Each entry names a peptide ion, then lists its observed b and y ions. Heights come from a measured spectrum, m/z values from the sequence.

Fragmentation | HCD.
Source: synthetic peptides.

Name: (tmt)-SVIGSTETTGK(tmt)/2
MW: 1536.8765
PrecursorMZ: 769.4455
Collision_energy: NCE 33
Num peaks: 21
317.202 59 b1
376.276 19 y1
416.271 100 b2
433.297 33 y2
529.355 82 b3
534.345 28 y3
561.814 2 y9(2+)
586.376 29 b4
635.393 40 y4
673.408 19 b5
764.435 22 y5
774.456 13 b6
865.483 23 y6
903.498 24 b7
952.515 21 y7
1004.546 11 b8
1009.536 78 y8
1105.594 9 b9
1122.620 47 y9
1162.615 5 b10
1221.689 18 y10

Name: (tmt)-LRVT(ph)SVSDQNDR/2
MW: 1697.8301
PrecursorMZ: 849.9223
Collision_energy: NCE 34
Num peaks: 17
175.119 100 y1
290.146 6 y2
343.254 9 b1
404.189 4 y3
499.355 23 b2
532.247 92 y4
584.302 2 b8(2+)
598.424 6 b3
647.274 5 y5
705.353 5 b10(2+)
734.306 10 y6
779.438 10 b4
833.375 7 y7
920.407 48 y8
1167.597 7 b8
1409.699 7 b10
1524.726 5 b11

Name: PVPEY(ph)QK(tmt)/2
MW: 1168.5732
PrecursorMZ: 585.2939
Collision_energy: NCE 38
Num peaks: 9
197.128 8 b2
376.276 21 y1
438.707 2 y4(2+)
487.233 100 y5(2+)
504.334 14 y2
536.768 3 y6(2+)
747.364 22 y3
876.407 7 y4
973.459 15 y5

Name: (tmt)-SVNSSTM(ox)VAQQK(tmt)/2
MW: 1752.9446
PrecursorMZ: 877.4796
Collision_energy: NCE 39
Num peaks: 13
317.202 93 b1
376.276 93 y1
416.271 67 b2
504.334 67 y2
530.314 60 b3
617.346 47 b4
632.393 53 y3
703.430 100 y4
704.378 33 b5
802.498 33 y5
805.425 47 b6
952.461 13 b7
1122.566 7 b9